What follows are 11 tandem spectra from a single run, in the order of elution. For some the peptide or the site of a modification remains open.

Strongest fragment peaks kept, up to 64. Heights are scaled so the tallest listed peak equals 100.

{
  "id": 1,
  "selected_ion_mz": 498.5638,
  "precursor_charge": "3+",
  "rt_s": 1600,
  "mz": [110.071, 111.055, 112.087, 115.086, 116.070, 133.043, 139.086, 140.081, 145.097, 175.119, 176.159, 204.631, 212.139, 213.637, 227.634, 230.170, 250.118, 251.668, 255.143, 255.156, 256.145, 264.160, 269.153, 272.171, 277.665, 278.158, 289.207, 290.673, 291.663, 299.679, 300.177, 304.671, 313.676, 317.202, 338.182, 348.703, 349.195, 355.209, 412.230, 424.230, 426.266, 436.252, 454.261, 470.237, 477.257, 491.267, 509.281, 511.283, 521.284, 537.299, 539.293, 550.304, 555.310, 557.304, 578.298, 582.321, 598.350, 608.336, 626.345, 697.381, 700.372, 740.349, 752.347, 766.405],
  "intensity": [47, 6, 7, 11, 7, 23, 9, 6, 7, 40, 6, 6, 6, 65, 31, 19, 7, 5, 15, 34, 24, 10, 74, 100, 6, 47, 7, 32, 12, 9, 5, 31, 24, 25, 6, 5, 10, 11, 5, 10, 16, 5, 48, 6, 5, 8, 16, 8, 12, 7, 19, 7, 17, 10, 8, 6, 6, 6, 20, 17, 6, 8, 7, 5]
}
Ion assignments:
ion	m/z
y(2)	272.171
b(3)-H2O²⁺	269.153
b(2)	454.261
b(3)²⁺	278.158
imm H	110.071
y(1)	175.119
b(4)-H2O²⁺	304.671
b(2)²⁺	227.634
b(1)	317.202
b(4)²⁺	313.676
imm C(cam)	133.043
b(4)	626.345
y(5)-H3PO4	539.293
cleaved tag	230.170
b(3)	555.310
b(5)	697.381
a(2)	426.266
y(2)-NH3	255.143
y(3)-H3PO4	355.209
b(5)²⁺	349.195
imm R-NH3	112.087
a(1)	289.207
b(3)-H2O	537.299
a(4)	598.350
b(4)-H2O	608.336
b(2)-H2O	436.252
Possible identities:
1. [TMT6plex]-SHTAAC[Carbamidomethyl]PST[Phospho]PR, probability 90%
2. [TMT6plex]-SHTAAC[Carbamidomethyl]PS[Phospho]TPR, probability 5%
Theoretical neutral mass: 1492.6697 Da | Precursor error: -0.1 ppm | Matched intensity: 62% | From protein: E3 ubiquitin-protein ligase RNF19B (RNF19B, Q6ZMZ0) | Position in protein: 690-700 | Species: Homo sapiens | Observed mass: 1492.670 Da

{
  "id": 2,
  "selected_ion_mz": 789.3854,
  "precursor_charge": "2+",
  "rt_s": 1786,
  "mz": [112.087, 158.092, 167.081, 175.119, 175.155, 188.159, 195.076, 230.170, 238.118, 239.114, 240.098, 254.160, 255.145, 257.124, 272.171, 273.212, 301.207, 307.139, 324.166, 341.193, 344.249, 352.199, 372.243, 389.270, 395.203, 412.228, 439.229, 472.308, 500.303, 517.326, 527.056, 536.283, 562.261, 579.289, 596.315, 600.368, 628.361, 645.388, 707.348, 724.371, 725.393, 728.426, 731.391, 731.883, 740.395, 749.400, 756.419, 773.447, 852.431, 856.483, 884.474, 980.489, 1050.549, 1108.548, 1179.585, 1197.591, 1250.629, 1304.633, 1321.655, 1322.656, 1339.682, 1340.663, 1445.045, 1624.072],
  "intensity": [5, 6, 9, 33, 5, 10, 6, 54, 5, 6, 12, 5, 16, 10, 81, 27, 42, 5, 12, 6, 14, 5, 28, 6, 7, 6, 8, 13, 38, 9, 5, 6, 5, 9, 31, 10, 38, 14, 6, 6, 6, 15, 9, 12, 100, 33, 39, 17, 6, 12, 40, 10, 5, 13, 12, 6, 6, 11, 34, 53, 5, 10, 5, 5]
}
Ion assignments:
ion	m/z
prec-H3PO4²⁺	740.395
y(2)	272.171
cleaved tag	230.170
b(1)	301.207
b(6)	884.474
b(5)	756.419
b(3)	500.303
b(4)	628.361
y(1)	175.119
y(6)-H3PO4	596.315
b(2)	372.243
a(1)	273.212
y(2)-NH3	255.145
a(5)	728.426
a(2)	344.249
y(10)-H3PO4	1108.548
a(3)	472.308
y(11)-H3PO4	1179.585
a(6)	856.483
QQ internal	257.124
a(4)	600.368
y(9)-H3PO4	980.489
y(8)-H3PO4	852.431
y(1)-NH3	158.092
y(3)-H3PO4	341.193
y(4)-H3PO4	412.228
y(7)-H3PO4	724.371
y(2)-H2O	254.160
b(8)-H2O	1050.549
imm R-NH3	112.087
Possible identities:
1. [TMT6plex]-AAQQQQPSAS[Phospho]PR, probability 98%
Theoretical neutral mass: 1576.7562 Da | Precursor error: +0.0 ppm | Matched intensity: 67% | From protein: Protein polybromo-1 (PBRM1, Q86U86) | Position in protein: 1444-1455 | Species: Homo sapiens | Observed mass: 1576.756 Da

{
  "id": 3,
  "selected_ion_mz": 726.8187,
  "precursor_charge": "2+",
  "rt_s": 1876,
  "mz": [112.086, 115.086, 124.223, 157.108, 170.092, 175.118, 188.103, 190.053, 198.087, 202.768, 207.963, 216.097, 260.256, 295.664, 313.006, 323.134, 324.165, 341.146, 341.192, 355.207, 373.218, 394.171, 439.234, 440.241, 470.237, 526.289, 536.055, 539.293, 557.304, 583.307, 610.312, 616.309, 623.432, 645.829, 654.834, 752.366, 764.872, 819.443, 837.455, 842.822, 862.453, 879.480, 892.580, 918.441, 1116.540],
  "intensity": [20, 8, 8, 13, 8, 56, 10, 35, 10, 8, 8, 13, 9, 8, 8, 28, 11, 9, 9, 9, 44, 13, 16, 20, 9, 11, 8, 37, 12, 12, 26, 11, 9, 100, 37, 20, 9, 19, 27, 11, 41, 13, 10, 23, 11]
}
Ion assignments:
ion	m/z
y(1)	175.118
y(3)	373.218
y(5)-H3PO4	539.293
b(1)	190.053
b(7)-CH4SO	752.366
y(8)-H3PO4²⁺	440.241
imm R-NH3	112.086
y(8)-H3PO4	879.480
y(1)-H2O	157.108
y(11)-H3PO4²⁺	583.307
y(10)-H3PO4²⁺	526.289
y(3)-H2O	355.207
PSR internal	341.192
b(3)-CH4SO	341.146
Possible identities:
1. [Acetyl]-M[Oxidation]NTAPSRPS[Phospho]PTR, probability 75%
2. [Acetyl]-M[Oxidation]NTAPS[Phospho]RPSPTR, probability 25%
From protein: Nuclear receptor coactivator 5 (NCOA5, Q9HCD5) | Position in protein: 1-12 | Species: Homo sapiens | Observed mass: 1451.623 Da

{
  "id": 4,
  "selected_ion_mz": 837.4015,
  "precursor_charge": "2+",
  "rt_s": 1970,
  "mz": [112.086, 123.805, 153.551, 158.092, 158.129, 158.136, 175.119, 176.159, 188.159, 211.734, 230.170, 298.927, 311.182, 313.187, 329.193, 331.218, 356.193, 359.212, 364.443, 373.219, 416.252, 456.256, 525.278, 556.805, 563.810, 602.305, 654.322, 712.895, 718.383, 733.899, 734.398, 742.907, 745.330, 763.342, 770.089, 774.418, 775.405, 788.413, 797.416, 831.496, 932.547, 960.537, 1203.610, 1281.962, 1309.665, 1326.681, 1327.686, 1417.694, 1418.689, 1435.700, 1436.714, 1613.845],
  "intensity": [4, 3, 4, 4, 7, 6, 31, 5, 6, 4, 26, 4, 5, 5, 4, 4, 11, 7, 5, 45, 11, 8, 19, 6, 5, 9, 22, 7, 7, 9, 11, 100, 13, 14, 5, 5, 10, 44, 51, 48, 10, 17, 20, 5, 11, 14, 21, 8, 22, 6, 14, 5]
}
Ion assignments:
ion	m/z
b(3)	831.496
y(3)	373.219
prec-H3PO4²⁺	788.413
y(1)	175.119
cleaved tag	230.170
b(6)-H3PO4	1203.610
b(4)	960.537
y(6)-H3PO4	745.330
y(3)-NH3	356.193
a(4)	932.547
b(6)-H3PO4²⁺	602.305
y(4)-H3PO4	456.256
b(1)	359.212
a(1)	331.218
imm R-NH3	112.086
y(1)-NH3	158.092
Possible identities:
1. [TMT6plex]-EK[TMT6plex]DEC[Carbamidomethyl]T[Phospho]PTR, probability 99%
Theoretical neutral mass: 1672.7897 Da | Precursor error: -0.8 ppm | Matched intensity: 40% | From protein: U2 snRNP-associated SURP motif-containing protein (U2SURP, O15042) | Position in protein: 914-922 | Species: Homo sapiens | Observed mass: 1672.788 Da

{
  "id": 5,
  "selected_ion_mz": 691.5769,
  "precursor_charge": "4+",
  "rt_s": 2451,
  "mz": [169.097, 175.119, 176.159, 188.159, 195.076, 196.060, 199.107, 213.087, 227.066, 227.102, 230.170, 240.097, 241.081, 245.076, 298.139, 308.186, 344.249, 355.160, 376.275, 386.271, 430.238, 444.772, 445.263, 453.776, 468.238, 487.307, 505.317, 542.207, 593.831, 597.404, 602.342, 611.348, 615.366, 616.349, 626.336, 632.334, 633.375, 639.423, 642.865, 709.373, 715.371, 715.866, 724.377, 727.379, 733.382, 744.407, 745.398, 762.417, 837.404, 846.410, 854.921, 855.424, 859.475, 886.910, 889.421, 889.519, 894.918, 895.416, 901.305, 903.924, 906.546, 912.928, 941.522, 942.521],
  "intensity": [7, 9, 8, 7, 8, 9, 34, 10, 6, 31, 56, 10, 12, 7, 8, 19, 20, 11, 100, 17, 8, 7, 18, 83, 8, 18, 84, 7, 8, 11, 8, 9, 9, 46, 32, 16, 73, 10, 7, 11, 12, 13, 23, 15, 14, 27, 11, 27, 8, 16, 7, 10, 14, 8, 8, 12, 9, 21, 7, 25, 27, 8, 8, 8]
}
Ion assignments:
ion	m/z
y(1)	376.275
y(2)	505.317
b(6)-H3PO4²⁺	453.776
y(3)	633.375
cleaved tag	230.170
y(3)-NH3	616.349
PE-CO internal	199.107
PE internal	227.102
b(6)-H3PO4	906.546
y(4)	762.417
y(4)-H2O	744.407
b(14)-H3PO4²⁺	903.924
b(11)-H3PO4²⁺	724.377
y(3)-H2O²⁺	308.186
y(2)-H2O	487.307
b(1)	386.271
b(13)-H3PO4²⁺	846.410
y(5)	859.475
PEQ internal	355.160
y(4)-NH3	745.398
b(3)	639.423
DP internal	213.087
y(3)-H2O	615.366
PAE internal	298.139
b(9)-H3PO4²⁺	602.342
y(5)²⁺	430.238
PA internal	169.097
PAEED internal	542.207
ED internal	245.076
ED-H2O internal	227.066
Possible identities:
1. [TMT6plex]-RPRPST[Phospho]PAEEDEDDPEQEK[TMT6plex], probability 80%
2. [TMT6plex]-RPRPS[Phospho]TPAEEDEDDPEQEK[TMT6plex], probability 20%
From protein: Histone-lysine N-methyltransferase SETD1A (SETD1A, O15047) | Position in protein: 911-929 | Species: Homo sapiens | Observed mass: 2762.278 Da

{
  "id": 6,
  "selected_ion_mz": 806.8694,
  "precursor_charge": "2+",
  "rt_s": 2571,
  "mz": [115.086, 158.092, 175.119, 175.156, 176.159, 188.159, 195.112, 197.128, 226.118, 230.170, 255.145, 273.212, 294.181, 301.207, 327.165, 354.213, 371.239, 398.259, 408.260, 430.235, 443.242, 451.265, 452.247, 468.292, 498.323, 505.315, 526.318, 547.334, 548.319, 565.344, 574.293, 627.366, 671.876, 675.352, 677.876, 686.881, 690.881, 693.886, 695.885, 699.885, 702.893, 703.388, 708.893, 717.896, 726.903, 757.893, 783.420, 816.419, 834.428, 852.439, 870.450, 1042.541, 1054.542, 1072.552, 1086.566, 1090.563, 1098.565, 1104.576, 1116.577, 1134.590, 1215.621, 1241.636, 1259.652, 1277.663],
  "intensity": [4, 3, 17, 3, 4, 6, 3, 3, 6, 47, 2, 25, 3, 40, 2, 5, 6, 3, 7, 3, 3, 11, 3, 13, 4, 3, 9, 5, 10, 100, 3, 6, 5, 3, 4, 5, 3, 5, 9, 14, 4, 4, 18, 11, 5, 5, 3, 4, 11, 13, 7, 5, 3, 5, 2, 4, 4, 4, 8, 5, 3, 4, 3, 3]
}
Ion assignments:
ion	m/z
y(5)	565.344
cleaved tag	230.170
b(1)	301.207
a(1)	273.212
y(1)	175.119
y(4)	468.292
y(4)-NH3	451.265
y(5)-NH3	548.319
b(3)	526.318
PQ internal	226.118
b(4)	627.366
y(3)	371.239
y(3)-NH3	354.213
a(3)	498.323
y(1)-NH3	158.092
PV internal	197.128
PPV internal	294.181
b(2)	398.259
b(6)-H3PO4	783.420
PP internal	195.112
PQT internal	327.165
Possible identities:
1. [TMT6plex]-APQTS[Phospho]SS[Phospho]PPPVR, probability 60%
2. [TMT6plex]-APQTSS[Phospho]S[Phospho]PPPVR, probability 35%
From protein: Serine/arginine repetitive matrix protein 1 (SRRM1, Q8IYB3) | Position in protein: 690-701 | Species: Homo sapiens | Observed mass: 1611.724 Da

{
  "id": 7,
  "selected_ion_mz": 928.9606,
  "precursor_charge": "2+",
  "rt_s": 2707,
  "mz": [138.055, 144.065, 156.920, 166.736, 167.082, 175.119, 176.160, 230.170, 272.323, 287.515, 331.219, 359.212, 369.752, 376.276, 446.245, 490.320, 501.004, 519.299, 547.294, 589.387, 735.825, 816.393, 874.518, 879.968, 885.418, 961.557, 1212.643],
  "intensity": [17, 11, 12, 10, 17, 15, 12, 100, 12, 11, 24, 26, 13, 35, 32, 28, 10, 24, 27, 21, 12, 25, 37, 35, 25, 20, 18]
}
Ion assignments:
ion	m/z
cleaved tag	230.170
y(6)	874.518
y(1)	376.276
prec-H3PO4²⁺	879.968
b(2)	446.245
y(2)	490.320
b(3)	547.294
b(1)	359.212
b(6)	816.393
b(7)-H3PO4	885.418
a(1)	331.219
a(3)	519.299
y(3)	589.387
y(10)-H3PO4	1212.643
Possible identities:
1. [TMT6plex]-ESTPGDS[Phospho]PSTVNK[TMT6plex], probability 99%
Theoretical neutral mass: 1855.8970 Da | Precursor error: +5.2 ppm | Matched intensity: 73% | From protein: Ubiquitin-associated protein 2 (UBAP2, Q5T6F2) | Position in protein: 467-479 | Species: Homo sapiens | Observed mass: 1855.907 Da

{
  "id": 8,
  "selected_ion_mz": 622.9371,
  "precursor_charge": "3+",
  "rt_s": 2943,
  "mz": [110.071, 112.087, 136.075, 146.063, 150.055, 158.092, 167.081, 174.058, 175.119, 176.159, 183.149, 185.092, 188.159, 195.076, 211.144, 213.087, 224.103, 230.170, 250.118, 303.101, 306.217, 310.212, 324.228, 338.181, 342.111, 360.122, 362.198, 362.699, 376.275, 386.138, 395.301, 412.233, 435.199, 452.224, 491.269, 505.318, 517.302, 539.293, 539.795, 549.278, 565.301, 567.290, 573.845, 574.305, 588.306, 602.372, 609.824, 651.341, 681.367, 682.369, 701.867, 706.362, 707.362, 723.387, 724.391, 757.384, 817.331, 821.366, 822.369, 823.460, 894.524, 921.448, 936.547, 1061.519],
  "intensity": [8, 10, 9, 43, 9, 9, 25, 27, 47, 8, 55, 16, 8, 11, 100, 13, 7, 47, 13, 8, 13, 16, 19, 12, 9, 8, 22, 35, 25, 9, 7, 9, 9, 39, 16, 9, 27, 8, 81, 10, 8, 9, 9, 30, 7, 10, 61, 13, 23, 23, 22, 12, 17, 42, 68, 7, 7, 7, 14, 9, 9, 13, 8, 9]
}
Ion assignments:
ion	m/z
y(7)²⁺	539.795
y(9)-H3PO4²⁺	609.824
cleaved tag	230.170
y(1)	175.119
a(1)	146.063
y(3)	452.224
y(8)-H3PO4²⁺	574.305
b(1)	174.058
y(6)²⁺	491.269
y(2)	338.181
imm R-NH3	112.087
imm Y	136.075
y(3)-NH3	435.199
y(1)-NH3	158.092
b(3)-H2O	386.138
b(2)	303.101
Possible identities:
1. [Acetyl]-METM[Oxidation]AS[Phospho]PGK[TMT6plex]DNYR, probability 99%
Theoretical neutral mass: 1865.7892 Da | Precursor error: +0.1 ppm | Matched intensity: 35% | From protein: Importin subunit alpha-7 (KPNA6, O60684) | Position in protein: 1-13 | Species: Homo sapiens | Observed mass: 1865.789 Da

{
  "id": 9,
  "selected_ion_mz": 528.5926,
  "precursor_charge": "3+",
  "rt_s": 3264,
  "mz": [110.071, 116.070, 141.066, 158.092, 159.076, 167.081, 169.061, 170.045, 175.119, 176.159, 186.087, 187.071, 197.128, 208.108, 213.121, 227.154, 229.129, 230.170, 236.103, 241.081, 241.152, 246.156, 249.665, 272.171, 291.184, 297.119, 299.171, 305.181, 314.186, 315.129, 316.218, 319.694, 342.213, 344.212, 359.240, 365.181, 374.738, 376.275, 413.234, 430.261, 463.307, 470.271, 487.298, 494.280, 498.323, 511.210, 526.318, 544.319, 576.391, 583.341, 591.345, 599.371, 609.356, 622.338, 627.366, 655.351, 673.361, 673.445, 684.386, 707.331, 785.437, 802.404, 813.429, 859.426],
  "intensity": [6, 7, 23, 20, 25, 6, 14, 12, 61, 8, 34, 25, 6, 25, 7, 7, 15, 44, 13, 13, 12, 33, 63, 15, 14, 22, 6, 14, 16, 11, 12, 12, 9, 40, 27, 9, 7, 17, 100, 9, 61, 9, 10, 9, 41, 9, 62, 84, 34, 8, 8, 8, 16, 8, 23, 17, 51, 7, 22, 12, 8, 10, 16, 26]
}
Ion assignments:
ion	m/z
b(2)-H3PO4	413.234
y(5)	544.319
b(3)-H3PO4	526.318
y(1)	175.119
y(6)	673.361
cleaved tag	230.170
b(1)	344.212
GQ internal	186.087
y(2)	246.156
y(3)	359.240
y(8)	859.426
GE internal	187.071
TG internal	159.076
b(4)-H3PO4	627.366
TG-H2O internal	141.066
EGQ-H2O internal	297.119
b(5)-H3PO4	684.386
y(1)-NH3	158.092
y(6)-H2O	655.351
b(6)-H3PO4	813.429
y(2)-NH3	229.129
GE-H2O internal	169.061
a(1)	316.218
b(4)-H2O	707.331
EGQ internal	315.129
y(7)	802.404
y(4)	487.298
b(2)	511.210
y(3)-NH3	342.213
y(4)-NH3	470.271
GQL internal	299.171
Possible identities:
1. [TMT6plex]-NS[Phospho]LTGEEGQLAR, probability 99%
Theoretical neutral mass: 1582.7555 Da | Precursor error: +0.3 ppm | Matched intensity: 63% | From protein: Sphingosine-1-phosphate phosphatase 1 (SGPP1, Q9BX95) | Position in protein: 111-122 | Species: Homo sapiens | Observed mass: 1582.756 Da

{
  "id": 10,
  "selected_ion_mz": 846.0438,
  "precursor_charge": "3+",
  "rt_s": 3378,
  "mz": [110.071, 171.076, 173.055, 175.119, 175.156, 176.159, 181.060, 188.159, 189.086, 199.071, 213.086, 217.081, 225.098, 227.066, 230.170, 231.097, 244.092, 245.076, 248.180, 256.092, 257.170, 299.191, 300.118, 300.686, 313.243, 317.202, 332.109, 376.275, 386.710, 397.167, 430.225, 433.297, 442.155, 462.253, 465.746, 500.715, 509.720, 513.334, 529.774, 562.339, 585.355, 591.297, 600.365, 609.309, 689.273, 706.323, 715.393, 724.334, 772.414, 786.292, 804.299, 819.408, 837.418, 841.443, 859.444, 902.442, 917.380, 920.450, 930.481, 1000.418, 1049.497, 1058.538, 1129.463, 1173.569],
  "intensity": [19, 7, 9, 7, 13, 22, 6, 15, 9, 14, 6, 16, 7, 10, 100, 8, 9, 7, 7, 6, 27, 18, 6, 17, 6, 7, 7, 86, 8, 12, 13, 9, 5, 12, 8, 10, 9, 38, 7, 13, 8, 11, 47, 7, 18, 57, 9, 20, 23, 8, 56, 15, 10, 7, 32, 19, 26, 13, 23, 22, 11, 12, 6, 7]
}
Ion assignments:
ion	m/z
cleaved tag	230.170
y(1)	376.275
b(4)-H3PO4	706.323
b(4)	804.299
y(3)	600.365
y(2)	513.334
y(6)	859.444
y(2)²⁺	257.170
b(5)	917.380
y(7)	930.481
y(5)	772.414
b(6)-H2O	1000.418
imm H	110.071
b(3)	689.273
y(3)²⁺	300.686
ES internal	217.081
b(5)-H3PO4	819.408
ES-H2O internal	199.071
b(6)-H3PO4	920.450
y(6)²⁺	430.225
b(2)-H3PO4	462.253
y(9)	1058.538
b(1)	397.167
b(7)-H3PO4	1049.497
b(3)-H3PO4	591.297
ED-H2O internal	227.066
DGA internal	244.092
DG internal	173.055
ES-CO internal	189.086
y(4)	715.393
y(5)²⁺	386.710
y(7)²⁺	465.746
TE internal	231.097
b(4)-H2O	786.292
SED internal	332.109
y(9)²⁺	529.774
SH internal	225.098
ED internal	245.076
y(10)	1173.569
TE-H2O internal	213.086
b(7)-H2O	1129.463
Possible identities:
1. [TMT6plex]-S[Phospho]YEDLTESEDGAASGDSHK[TMT6plex], probability 99%
Theoretical neutral mass: 2535.1056 Da | Precursor error: +1.6 ppm | Matched intensity: 78% | From protein: Vacuolar fusion protein MON1 homolog A (MON1A, Q86VX9) | Position in protein: 153-171 | Species: Homo sapiens | Observed mass: 2535.110 Da

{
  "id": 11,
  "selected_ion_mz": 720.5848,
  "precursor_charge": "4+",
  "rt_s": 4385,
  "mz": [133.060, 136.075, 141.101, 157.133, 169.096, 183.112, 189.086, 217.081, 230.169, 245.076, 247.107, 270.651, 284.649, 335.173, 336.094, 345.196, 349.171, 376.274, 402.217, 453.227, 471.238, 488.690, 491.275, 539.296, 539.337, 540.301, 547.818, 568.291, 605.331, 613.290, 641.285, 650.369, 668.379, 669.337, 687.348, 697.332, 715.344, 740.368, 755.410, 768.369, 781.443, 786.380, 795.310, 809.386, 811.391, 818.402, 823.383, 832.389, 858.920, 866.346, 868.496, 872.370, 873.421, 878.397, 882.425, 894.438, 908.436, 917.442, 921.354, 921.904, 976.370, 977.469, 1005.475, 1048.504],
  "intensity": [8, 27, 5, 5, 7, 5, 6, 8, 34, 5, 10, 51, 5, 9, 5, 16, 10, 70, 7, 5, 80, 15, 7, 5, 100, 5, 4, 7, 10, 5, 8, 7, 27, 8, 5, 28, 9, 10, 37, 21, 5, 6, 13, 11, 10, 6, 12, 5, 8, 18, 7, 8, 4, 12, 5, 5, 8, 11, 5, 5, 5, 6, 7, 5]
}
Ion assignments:
ion	m/z
y(2)	539.337
b(3)-H3PO4	471.238
y(1)	376.274
y(4)	755.410
cleaved tag	230.169
b(5)-H3PO4	697.332
y(3)	668.379
imm Y	136.075
b(6)-H3PO4	768.369
b(6)	866.346
b(1)	345.196
b(5)	795.310
PEREE internal	641.285
SE internal	217.081
b(14)-H3PO4²⁺	872.370
y(3)-H2O	650.369
b(4)-H3PO4	568.291
b(2)	402.217
AP internal	169.096
y(5)	868.496
SE-CO internal	189.086
AP-CO internal	141.101
PAS[Phospho] internal	336.094
b(14)²⁺	921.354
b(15)-H3PO4²⁺	921.904
Possible identities:
1. [TMT6plex]-DGS[Phospho]PEAPAS[Phospho]PEREEVALSEYK[TMT6plex], probability 99%
Theoretical neutral mass: 2878.3081 Da | Precursor error: +0.7 ppm | Matched intensity: 63% | From protein: Microtubule-associated protein 2 (MAP2, P11137) | Position in protein: 1345-1365 | Species: Homo sapiens | Observed mass: 2878.310 Da

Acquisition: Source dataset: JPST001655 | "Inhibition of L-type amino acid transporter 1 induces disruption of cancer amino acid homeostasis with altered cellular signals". The sample is from Homo sapiens. The proteins had been digested by trypsin. The mass spectrometer used for acquisition was Q Exactive.